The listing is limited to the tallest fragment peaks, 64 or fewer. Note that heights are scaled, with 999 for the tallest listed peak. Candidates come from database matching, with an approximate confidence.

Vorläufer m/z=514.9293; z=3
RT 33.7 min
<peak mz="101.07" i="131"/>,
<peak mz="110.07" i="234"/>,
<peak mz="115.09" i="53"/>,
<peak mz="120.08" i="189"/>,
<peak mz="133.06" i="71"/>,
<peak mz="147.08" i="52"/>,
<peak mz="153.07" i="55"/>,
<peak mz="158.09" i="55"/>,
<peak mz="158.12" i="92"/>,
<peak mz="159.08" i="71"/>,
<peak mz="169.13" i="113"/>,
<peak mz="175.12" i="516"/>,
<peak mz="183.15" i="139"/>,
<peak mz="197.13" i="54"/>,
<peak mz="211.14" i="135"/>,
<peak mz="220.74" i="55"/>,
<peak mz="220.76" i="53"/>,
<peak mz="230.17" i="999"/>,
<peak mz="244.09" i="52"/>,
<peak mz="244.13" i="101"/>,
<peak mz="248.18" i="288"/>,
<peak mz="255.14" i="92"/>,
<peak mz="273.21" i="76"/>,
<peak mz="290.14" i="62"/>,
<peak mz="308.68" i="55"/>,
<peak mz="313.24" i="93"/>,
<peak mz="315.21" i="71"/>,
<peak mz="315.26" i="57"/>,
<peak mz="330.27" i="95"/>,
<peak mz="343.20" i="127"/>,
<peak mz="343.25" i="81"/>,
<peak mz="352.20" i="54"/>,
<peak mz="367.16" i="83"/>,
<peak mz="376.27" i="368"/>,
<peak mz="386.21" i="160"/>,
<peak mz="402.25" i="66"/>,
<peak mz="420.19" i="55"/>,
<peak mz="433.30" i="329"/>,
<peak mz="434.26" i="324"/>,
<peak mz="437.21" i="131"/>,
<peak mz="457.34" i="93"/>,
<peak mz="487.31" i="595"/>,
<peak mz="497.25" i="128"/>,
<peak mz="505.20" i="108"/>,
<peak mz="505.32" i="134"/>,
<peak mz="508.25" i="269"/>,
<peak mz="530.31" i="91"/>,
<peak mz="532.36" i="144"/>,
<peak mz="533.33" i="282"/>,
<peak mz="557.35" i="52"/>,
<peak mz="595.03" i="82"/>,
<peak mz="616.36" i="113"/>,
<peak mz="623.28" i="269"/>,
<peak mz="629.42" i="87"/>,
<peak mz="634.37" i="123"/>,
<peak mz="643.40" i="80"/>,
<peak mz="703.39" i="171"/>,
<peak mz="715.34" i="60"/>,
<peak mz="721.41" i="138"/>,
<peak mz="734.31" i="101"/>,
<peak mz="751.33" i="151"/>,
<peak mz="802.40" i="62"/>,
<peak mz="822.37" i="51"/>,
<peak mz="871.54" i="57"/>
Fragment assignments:
101.07: imm(Q)
120.08: imm(F)
158.09: y1-NH3
175.12: y1
230.17: tag ion
290.14: y2
367.16: y6-H2O^2
434.26: b2
437.21: y3
508.25: y4
533.33: b3
616.36: b4-H2O
623.28: y5
634.37: b4
703.39: b5-H2O
721.41: b5
734.31: y6-NH3
751.33: y6
822.37: y7
Peptide candidates:
1. (+229.16)-GFVTSAQDAFDR - very strong
PTMs: a TMT 6/10/11-plex tag on the N-terminus
Molecular formula: C65[13C]4H104N17[15N]O22
Precursor mass error: -1.1 ppm
Precursor neutral mass: 1541.766 Da

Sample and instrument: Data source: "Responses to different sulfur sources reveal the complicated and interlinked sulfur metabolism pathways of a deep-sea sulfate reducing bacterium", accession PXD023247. Sample: Oceanidesulfovibrio marinus. Sample details: run type: fraction series; strain: CS1; material: cells. Digested with trypsin. Which instrument and fragmentation? Q Exactive Plus and HCD.